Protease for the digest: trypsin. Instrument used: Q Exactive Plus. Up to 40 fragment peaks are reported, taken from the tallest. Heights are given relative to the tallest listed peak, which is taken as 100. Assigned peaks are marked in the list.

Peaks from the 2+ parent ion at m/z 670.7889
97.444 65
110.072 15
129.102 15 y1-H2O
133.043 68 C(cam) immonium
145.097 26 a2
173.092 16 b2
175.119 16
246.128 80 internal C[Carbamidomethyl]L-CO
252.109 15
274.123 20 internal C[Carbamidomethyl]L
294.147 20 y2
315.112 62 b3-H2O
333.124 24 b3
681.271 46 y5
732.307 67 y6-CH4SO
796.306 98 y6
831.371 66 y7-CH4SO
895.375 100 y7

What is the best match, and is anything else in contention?
ATC[Carbamidomethyl]LVDEEEM[Oxidation]K
Chance of being right: 99%
Lower-ranked matches: none

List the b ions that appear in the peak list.
b2 and b3.

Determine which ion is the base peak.
m/z 895.375 is identified as y7, representing the last 7 residues (VDEEEMK), charge 1+.

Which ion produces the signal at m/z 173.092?
Assignment for m/z 173.092: b2, i.e. the first 2 residues (AT), charge 1+.